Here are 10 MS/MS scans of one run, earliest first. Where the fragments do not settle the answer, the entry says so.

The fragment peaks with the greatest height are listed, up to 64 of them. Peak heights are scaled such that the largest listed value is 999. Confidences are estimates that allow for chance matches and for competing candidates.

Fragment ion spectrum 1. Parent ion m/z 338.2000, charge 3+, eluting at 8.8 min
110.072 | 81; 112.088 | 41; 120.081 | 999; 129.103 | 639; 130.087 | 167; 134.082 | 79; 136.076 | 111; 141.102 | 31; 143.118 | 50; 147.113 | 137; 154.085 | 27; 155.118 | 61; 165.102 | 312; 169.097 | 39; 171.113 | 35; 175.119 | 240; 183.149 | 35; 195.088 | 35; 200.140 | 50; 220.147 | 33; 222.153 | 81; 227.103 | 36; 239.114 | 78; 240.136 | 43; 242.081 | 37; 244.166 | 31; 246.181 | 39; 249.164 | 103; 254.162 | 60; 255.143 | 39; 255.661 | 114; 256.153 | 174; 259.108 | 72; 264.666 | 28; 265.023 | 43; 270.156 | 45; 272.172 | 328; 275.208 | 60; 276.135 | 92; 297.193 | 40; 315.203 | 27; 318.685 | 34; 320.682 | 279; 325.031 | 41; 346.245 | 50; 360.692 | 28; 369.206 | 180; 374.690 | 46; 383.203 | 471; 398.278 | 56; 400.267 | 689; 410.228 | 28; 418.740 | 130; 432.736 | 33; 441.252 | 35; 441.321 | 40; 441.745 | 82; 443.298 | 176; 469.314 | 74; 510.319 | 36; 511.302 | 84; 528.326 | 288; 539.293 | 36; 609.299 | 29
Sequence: RPERPEVK selected as M+2 (secure, 99%)
Modifications: none | Calculated mass: 1009.5669 Da
Ion assignments: {"y1-H2O": 129.10, "b3": 383.20, "y1-NH3": 130.09, "y1": 147.11, "y7-H2O²⁺": 418.74, "b2": 254.16, "b6-NH3²⁺": 374.69, "b4²⁺": 270.16, "immonium R-NH3": 112.09, "y2": 246.18, "b5²⁺": 318.69, "b7²⁺": 432.74}

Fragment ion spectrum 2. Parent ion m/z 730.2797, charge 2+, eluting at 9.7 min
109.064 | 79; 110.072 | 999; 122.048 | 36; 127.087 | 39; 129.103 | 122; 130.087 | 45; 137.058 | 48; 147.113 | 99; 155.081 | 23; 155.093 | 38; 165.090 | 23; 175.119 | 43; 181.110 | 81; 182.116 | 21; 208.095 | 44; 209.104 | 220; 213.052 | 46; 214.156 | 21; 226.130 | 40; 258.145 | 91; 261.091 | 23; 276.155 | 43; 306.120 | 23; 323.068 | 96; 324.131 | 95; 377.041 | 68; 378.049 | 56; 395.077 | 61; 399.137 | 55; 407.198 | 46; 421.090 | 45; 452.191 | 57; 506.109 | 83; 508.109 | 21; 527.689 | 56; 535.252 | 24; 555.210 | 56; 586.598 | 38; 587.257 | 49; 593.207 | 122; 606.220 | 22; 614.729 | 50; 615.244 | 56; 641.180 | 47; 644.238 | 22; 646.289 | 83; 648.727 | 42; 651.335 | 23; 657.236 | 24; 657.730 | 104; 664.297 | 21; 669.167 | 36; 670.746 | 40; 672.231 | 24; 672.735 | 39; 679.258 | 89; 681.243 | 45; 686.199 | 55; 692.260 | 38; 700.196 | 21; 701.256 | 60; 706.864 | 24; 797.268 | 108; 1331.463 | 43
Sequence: unassigned

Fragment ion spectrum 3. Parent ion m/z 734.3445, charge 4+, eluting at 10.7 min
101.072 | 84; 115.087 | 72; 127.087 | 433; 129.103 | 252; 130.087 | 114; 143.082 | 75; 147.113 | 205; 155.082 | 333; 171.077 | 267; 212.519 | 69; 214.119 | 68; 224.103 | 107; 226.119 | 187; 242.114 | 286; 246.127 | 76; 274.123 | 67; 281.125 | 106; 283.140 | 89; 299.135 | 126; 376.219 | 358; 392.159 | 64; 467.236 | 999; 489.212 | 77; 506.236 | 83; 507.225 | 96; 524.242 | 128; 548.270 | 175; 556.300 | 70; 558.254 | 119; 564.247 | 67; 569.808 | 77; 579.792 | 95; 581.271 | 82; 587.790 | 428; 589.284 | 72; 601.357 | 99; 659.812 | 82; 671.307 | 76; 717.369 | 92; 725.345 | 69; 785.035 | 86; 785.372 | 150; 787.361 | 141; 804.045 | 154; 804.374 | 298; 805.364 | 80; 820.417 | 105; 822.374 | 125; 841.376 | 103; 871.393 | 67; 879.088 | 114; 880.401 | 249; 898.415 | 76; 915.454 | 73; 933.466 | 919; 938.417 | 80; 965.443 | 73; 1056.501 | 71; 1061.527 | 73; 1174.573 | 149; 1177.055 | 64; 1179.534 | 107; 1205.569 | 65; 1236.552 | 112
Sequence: GPSGPQGP(ox)GGP(ox)P(ox)GPKGNSGEP(ox)GAP(ox)GSKGDTGAK (outside chance, 15%); GPSGPQGP(ox)GGPP(ox)GP(ox)KGNSGEP(ox)GAP(ox)GSKGDTGAK (outside chance, 15%); another sequence or form (favoured, 70%)
Ion assignments (best match): {"y10²⁺": 467.24, "y10": 933.47, "a2": 127.09, "y13²⁺": 587.79, "y4": 376.22, "b2": 155.08, "y27³⁺": 804.37, "b3": 242.11, "internal-GP(ox)": 171.08, "y1-H2O": 129.10, "y1": 147.11, "internal-PQ": 226.12, "y6": 548.27, "y26³⁺": 785.37, "y13": 1174.57, "b6": 524.24, "b4": 299.14, "internal-P(ox)GSKGD": 558.25, "y1-NH3": 130.09, "b3-H2O": 224.10, "b4-H2O": 281.13, "y9": 820.42, "b6-NH3": 507.23, "internal-GPQ": 283.14, "immonium Q": 101.07, "b6-H2O": 506.24, "b7": 581.27, "y30³⁺": 898.42, "y5²⁺": 246.13, "internal-GP(ox)-CO": 143.08, "y12": 1061.53, "y10-H2O": 915.45, "a3": 214.12, "b7-NH3": 564.25}

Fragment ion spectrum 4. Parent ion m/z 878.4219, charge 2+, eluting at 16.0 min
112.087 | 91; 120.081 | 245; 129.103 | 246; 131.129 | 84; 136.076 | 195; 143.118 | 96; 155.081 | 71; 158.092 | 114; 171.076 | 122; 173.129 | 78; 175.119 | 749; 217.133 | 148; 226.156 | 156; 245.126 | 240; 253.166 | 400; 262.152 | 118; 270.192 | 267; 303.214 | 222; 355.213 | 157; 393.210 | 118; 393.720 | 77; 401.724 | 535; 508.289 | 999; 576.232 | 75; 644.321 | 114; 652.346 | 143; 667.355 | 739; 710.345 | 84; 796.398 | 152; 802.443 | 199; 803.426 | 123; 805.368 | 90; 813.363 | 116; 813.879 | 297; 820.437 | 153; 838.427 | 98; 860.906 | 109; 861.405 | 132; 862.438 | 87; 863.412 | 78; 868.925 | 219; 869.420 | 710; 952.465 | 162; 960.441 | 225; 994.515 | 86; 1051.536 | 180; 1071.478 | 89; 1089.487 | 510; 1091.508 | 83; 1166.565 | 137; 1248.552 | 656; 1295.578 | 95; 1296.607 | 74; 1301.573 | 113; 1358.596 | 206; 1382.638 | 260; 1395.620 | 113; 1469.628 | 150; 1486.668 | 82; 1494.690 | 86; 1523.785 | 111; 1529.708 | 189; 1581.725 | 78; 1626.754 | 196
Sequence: KPFSEDVNWGYEKR selected as M+1 (probable, 90%)
Modifications: none | Calculated mass: 1753.8424 Da
Ion assignments: {"y1": 175.12, "p-NH3²⁺": 869.42, "y13²⁺": 813.88, "y11": 1382.64, "immonium F": 120.08, "y2": 303.21, "p-H2O²⁺": 868.93, "y13": 1626.75, "immonium Y": 136.08, "y12": 1529.71, "y8": 1051.54, "y7": 952.47, "b3-H2O": 355.21, "b2": 226.16, "y5": 652.35, "y9": 1166.57, "y1-NH3": 158.09, "y6": 838.43, "immonium R-NH3": 112.09, "y13-NH3²⁺": 805.37, "internal-PFSED": 576.23}

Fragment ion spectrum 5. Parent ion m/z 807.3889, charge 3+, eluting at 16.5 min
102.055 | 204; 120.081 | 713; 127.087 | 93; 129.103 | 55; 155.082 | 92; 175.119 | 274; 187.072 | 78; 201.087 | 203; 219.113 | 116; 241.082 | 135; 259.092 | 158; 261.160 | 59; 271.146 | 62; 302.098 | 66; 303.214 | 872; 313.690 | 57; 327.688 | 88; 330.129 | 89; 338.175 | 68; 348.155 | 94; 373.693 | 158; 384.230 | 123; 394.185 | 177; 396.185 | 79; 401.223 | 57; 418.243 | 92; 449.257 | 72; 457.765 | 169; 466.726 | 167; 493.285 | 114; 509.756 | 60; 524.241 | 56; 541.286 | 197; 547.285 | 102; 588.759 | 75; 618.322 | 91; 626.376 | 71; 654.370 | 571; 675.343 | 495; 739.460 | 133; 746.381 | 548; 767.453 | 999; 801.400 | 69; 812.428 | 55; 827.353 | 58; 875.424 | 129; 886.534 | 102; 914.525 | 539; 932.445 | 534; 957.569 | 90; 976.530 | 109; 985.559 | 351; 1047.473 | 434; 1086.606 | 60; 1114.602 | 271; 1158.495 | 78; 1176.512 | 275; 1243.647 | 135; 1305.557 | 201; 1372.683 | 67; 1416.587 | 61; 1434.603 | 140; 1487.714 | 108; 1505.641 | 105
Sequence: ARQNALLFAEEEDGEAGAEDKR selected as M+1 (secure, 99%)
Modifications: none | Calculated mass: 2418.1411 Da
Ion assignments: {"b7": 767.45, "y2": 303.21, "immonium F": 120.08, "b6": 654.37, "y7": 746.38, "b8": 914.53, "y9": 932.45, "y6": 675.34, "y10": 1047.47, "b9": 985.56, "y11": 1176.51, "y1": 175.12, "b10": 1114.60, "immonium E": 102.06, "internal-AE": 201.09, "y12": 1305.56, "b5": 541.29, "b8²⁺": 457.77, "y9²⁺": 466.73, "internal-EE": 259.09, "y7²⁺": 373.69, "y13": 1434.60, "internal-EE-H2O": 241.08, "b11": 1243.65, "a7": 739.46, "y8": 875.42, "b7²⁺": 384.23, "internal-FA": 219.11, "b9²⁺": 493.29, "b13": 1487.71, "y14": 1505.64, "a8": 886.53, "y4": 547.29, "internal-FAE": 348.16, "y3": 418.24, "y5": 618.32, "a9": 957.57, "internal-AEE": 330.13, "b6²⁺": 327.69, "internal-GE": 187.07, "y11-H2O": 1158.50, "y11²⁺": 588.76, "a6": 626.38, "y6²⁺": 338.18, "b12": 1372.68, "internal-EDG": 302.10, "b5²⁺": 271.15, "y13-H2O": 1416.59, "a10": 1086.61, "internal-LF": 261.16, "y10²⁺": 524.24}

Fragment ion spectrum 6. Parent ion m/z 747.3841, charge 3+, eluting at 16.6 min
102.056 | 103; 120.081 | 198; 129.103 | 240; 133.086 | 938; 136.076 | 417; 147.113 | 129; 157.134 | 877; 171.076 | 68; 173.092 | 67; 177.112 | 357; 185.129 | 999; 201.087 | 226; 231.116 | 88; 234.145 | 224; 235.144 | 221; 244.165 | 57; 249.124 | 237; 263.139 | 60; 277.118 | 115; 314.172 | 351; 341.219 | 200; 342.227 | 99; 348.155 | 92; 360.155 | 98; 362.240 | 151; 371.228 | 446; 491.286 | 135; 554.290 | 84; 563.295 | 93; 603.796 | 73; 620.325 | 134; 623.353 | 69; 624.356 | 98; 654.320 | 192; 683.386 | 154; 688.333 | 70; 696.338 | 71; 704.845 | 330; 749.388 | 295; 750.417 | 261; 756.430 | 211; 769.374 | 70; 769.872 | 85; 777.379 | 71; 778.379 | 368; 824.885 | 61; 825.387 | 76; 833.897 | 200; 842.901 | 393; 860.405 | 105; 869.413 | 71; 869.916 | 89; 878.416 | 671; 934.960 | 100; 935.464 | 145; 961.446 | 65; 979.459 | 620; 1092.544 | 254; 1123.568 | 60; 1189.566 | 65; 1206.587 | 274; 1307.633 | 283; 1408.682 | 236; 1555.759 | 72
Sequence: QTVEFLLTKNANANAFNESK selected as M+1 (uncertain, 55%); another sequence or form (uncertain, 45%)
Ion assignments: {"y13²⁺": 704.85, "y12": 1307.63, "y1-H2O": 129.10, "y13": 1408.68, "y2": 234.15, "immonium F": 120.08, "y12²⁺": 654.32, "y1": 147.11, "immonium E": 102.06, "y3-H2O²⁺": 173.09}

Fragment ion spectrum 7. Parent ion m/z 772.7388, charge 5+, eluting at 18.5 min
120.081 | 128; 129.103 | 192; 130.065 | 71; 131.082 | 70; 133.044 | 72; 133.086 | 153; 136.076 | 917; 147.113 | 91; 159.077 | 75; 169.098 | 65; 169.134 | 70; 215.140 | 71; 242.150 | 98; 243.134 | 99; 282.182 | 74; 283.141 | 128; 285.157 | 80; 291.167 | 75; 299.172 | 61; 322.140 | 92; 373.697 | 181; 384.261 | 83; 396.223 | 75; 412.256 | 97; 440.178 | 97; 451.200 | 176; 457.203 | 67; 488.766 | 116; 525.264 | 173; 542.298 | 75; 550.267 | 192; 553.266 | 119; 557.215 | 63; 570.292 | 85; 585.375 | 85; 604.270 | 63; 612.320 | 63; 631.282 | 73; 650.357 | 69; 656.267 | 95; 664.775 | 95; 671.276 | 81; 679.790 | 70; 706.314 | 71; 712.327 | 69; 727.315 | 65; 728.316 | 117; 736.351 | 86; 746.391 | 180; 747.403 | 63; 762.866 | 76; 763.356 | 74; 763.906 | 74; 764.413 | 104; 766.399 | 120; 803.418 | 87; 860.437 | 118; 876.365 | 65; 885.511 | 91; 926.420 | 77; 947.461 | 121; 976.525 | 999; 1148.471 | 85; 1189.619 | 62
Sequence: SAYP(ox)GQITSNMFC(cam)AGYLEGGKDSC(cam)QGDSGGPVVC(cam)SGK selected as M+2 (uncertain, 50%); SAYPGQITSNM(ox)FC(cam)AGYLEGGKDSC(cam)QGDSGGPVVC(cam)SGK selected as M+2 (uncertain, 40%)
Ion assignments (best match): {"immonium Y": 136.08, "y5": 550.27, "y1-H2O": 129.10, "y7²⁺": 373.70, "y7": 746.39, "y4": 451.20, "immonium F": 120.08, "y10": 947.46, "y9": 860.44, "b3": 322.14, "y1": 147.11, "y8": 803.42, "b2": 159.08, "y3": 291.17, "immonium C(cam)": 133.04, "a2": 131.08, "internal-GQI": 299.17}

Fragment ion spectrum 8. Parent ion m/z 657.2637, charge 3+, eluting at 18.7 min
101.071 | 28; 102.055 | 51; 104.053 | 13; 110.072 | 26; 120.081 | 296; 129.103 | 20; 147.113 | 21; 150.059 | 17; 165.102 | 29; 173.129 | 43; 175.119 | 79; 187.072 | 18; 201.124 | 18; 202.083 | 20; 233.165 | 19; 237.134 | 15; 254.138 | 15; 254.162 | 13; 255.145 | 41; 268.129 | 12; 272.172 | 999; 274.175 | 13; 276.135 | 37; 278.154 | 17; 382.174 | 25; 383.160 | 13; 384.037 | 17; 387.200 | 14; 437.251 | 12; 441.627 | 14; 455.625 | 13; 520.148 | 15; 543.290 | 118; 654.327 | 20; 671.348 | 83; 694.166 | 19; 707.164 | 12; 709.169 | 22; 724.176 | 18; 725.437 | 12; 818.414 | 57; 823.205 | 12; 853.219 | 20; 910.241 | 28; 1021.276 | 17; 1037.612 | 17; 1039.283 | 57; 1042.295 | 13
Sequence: NSEPQDEGELFQGVDPR, carrying an iron(III) ion in place of three protons (+52.911 Da) at an undetermined site (probable, 90%)
Ion assignments: {"y2": 272.17, "immonium F": 120.08, "y5": 543.29, "y6": 671.35, "y1": 175.12, "b9": 1039.28, "y7": 818.41, "immonium E": 102.06, "y2-NH3": 255.15, "internal-FQ": 276.14, "immonium Q": 101.07, "b8": 910.24, "y6-NH3": 654.33, "b2": 202.08, "b7": 853.22, "internal-EG": 187.07, "b6": 724.18, "b9-H2O": 1021.28, "b3": 384.04, "y3": 387.20, "y2-H2O": 254.16}

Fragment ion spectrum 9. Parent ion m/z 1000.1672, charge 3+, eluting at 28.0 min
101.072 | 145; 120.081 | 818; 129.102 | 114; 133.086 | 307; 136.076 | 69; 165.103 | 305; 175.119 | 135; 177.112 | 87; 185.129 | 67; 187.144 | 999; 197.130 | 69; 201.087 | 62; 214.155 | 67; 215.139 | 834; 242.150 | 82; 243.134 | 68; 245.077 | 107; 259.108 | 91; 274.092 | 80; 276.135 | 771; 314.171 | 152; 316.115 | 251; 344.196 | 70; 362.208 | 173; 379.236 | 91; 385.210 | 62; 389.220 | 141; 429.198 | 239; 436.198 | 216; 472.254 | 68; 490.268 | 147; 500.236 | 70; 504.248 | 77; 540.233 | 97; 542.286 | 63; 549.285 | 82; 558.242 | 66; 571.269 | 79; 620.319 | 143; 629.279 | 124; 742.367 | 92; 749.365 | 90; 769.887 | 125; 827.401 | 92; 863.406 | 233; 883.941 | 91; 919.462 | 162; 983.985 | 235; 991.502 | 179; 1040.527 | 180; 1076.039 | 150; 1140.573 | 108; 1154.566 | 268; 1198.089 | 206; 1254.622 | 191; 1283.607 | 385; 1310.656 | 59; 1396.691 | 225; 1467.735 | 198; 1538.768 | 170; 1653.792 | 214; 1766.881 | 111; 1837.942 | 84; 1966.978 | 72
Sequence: TLFQLDEAIEALDAAIEYKNEAITC(cam)R selected as M+1 (secure, 99%)
Modifications: carbamidomethylation on C25 | Calculated mass: 2996.4801 Da
Ion assignments: {"a2": 187.14, "b2": 215.14, "immonium F": 120.08, "internal-FQ": 276.14, "y10": 1283.61, "y9": 1154.57, "internal-DEA": 316.12, "internal-LDEA": 429.20, "y17²⁺": 983.99, "y7": 863.41, "y11": 1396.69, "y3": 436.20, "y14": 1653.79, "y21²⁺": 1198.09, "y12": 1467.74, "y22²⁺": 1254.62, "y18²⁺": 1040.53, "y8": 991.50, "b3": 362.21, "y13": 1538.77, "y16²⁺": 919.46, "internal-EAI": 314.17, "y19²⁺": 1076.04, "b4": 490.27, "immonium Q": 101.07, "y5": 620.32, "internal-LFQ": 389.22, "y1": 175.12, "y13²⁺": 769.89, "y15": 1766.88, "y20²⁺": 1140.57, "internal-DE": 245.08, "y14²⁺": 827.40, "y15²⁺": 883.94, "y6": 749.37, "y4": 549.29, "internal-QL": 242.15, "internal-FQLD": 504.25, "y17": 1966.98, "b3-H2O": 344.20, "immonium Y": 136.08, "b2-H2O": 197.13, "internal-IE": 243.13, "b4-H2O": 472.25, "internal-QL-CO": 214.16, "internal-AI": 185.13, "internal-AIEA": 385.21, "internal-EA": 201.09}

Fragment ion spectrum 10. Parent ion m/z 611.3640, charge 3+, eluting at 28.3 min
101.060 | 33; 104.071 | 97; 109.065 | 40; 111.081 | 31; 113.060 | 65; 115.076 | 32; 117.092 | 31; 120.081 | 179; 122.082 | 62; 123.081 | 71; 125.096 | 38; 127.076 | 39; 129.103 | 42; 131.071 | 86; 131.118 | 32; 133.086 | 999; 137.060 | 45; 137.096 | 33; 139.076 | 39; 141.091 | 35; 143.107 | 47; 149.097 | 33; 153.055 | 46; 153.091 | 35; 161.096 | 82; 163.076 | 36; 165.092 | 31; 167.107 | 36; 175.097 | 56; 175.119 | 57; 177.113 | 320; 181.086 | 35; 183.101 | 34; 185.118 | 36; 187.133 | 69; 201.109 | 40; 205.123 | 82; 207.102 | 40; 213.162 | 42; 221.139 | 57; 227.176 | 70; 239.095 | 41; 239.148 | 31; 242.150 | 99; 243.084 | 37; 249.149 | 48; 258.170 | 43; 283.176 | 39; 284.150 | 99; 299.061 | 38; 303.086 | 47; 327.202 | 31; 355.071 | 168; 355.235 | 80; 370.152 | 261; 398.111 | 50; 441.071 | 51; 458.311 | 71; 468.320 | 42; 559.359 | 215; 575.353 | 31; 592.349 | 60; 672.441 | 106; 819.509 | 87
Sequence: LQLLLSSEQFITGLIR selected as M+1 (secure, 99%)
Modifications: none | Calculated mass: 1830.0615 Da
Ion assignments: {"y5": 559.36, "immonium F": 120.08, "y6": 672.44, "b2": 242.15, "y7": 819.51, "b3": 355.24, "y4": 458.31, "y1": 175.12, "b4": 468.32}

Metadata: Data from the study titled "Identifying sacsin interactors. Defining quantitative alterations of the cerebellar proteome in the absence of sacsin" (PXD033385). Species in the dataset: Homo sapiens and Mus musculus. Recorded for this sample: strain: SH-SY5Y; material: SH-SY5Y cells differentiated into neurons; genotype: wild type; treatment: anti-sacsin immunoprecipitation; extract: sacsin immunoprecipitation eluate; method: Q Exactive HF. The digesting enzyme was trypsin. Method used for fragmentation: HCD.